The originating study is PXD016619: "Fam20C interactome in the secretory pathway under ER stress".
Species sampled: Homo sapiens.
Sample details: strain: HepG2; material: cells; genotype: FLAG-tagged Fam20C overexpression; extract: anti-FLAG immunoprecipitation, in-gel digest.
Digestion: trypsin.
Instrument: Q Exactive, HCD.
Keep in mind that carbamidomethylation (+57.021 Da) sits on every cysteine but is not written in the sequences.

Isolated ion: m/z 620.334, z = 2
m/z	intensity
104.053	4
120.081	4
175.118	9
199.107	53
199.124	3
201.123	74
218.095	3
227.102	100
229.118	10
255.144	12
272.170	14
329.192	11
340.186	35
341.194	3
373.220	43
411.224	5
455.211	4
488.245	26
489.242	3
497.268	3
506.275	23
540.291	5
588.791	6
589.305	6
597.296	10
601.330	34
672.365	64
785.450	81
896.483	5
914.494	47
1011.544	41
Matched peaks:
| m/z | ion |
|---|---|
| 175.12 | y1 |
| 272.17 | y2 |
| 373.22 | y3 |
| 488.25 | y4 |
| 601.33 | y5 |
| 672.37 | y6 |
| 785.45 | y7 |
| 914.49 | y8 |
| 1011.54 | y9 |
| 506.28 | y9^2+ |
| 229.12 | b2 |
| 455.21 | b4 |
| 255.14 | y2-17 |
| 896.48 | y8-18 |
| 497.27 | y9-18^2+ |
| 201.12 | a2 |
| 199.11 | internal TP |
| 227.10 | internal PE |
| 340.19 | internal LPE |
| 411.22 | internal PELA |
Suggested sequence: DLPELALDTPR 0.99
Modified residues: none | Chemical formula: C54H90N14O19 | Monoisotopic mass: 1238.6507 Da | Intensity explained: 92% | Bonds covered: 9 of 10 | Protein match: Programmed cell death protein 4 (PDCD4, Q53EL6) | Observed mass: 1238.653 Da | Residues the ladder does not order: D1-L2